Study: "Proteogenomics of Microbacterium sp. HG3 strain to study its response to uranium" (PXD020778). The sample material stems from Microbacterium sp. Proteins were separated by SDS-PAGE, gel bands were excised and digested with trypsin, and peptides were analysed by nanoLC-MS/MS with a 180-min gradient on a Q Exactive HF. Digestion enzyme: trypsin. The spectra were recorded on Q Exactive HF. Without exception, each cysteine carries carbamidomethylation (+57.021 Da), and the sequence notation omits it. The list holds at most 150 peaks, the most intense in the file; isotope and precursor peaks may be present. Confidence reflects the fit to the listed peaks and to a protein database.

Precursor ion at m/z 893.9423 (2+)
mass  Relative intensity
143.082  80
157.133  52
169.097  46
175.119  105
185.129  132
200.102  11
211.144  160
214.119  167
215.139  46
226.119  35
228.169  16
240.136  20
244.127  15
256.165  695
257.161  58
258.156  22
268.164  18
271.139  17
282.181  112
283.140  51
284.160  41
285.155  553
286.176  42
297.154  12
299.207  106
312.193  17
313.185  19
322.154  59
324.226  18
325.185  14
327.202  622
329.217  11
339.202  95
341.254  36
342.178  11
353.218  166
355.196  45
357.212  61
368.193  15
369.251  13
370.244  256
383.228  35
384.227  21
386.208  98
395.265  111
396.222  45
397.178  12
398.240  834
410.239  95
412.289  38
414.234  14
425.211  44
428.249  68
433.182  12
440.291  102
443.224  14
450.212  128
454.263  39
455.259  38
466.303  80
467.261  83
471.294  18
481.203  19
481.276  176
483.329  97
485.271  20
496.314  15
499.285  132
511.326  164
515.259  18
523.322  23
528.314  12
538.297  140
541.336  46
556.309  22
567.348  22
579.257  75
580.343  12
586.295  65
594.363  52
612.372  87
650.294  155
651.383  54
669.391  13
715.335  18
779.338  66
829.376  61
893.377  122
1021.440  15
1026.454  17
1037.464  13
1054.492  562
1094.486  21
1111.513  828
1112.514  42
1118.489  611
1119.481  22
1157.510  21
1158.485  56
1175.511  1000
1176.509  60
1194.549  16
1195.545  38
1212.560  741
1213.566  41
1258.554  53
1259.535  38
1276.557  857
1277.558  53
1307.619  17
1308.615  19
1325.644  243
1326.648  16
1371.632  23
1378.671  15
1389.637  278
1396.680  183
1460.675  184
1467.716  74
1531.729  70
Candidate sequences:
1) AAIAALTGPQNEAEQM(+15.99)R - high, 99%
Modifications: oxidation on M16
Mass error: +1.2 ppm
Matched intensity: 74%
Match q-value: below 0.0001
Measured neutral mass: 1785.870 Da
Order taken from the database: Q10-N11
Fragment matches:
m/z 143.082: b2
m/z 157.133: internal AI-CO
m/z 175.119: y1
m/z 185.129: internal AI
m/z 215.139: internal LT
m/z 226.119: internal PQ
m/z 228.169: a3
m/z 256.165: b3
m/z 258.156: y2-CH4SO
m/z 268.164: internal ALT-H2O
m/z 283.140: internal GPQ
m/z 286.176: internal ALT
m/z 299.207: a4
m/z 322.154: y2
m/z 327.202: b4
m/z 357.212: internal AALT
m/z 369.251: internal IAAL
m/z 370.244: a5
m/z 398.240: b5
m/z 433.182: y3-NH3
m/z 450.212: y3
m/z 483.329: a6
m/z 511.326: b6
m/z 515.259: y4-CH4SO
m/z 579.257: y4
m/z 586.295: y5-CH4SO
m/z 594.363: b7-H2O
m/z 612.372: b7
m/z 650.294: y5
m/z 651.383: b8-H2O
m/z 669.391: b8
m/z 715.335: y6-CH4SO
m/z 779.338: y6
m/z 829.376: y7-CH4SO
m/z 1021.440: y8
m/z 1054.492: y9-CH4SO
m/z 1111.513: y10-CH4SO
m/z 1112.514: y10-CH4SO isotope
m/z 1118.489: y9
m/z 1157.510: y10-H2O
m/z 1158.485: y10-NH3
m/z 1175.511: y10
m/z 1176.509: y10 isotope
m/z 1212.560: y11-CH4SO
m/z 1213.566: y11-CH4SO isotope
m/z 1258.554: y11-H2O
m/z 1259.535: y11-NH3
m/z 1276.557: y11
m/z 1277.558: y11 isotope
m/z 1325.644: y12-CH4SO
m/z 1326.648: y12-CH4SO isotope
m/z 1371.632: y12-H2O
m/z 1389.637: y12
m/z 1396.680: y13-CH4SO
m/z 1460.675: y13
m/z 1467.716: y14-CH4SO
m/z 1531.729: y14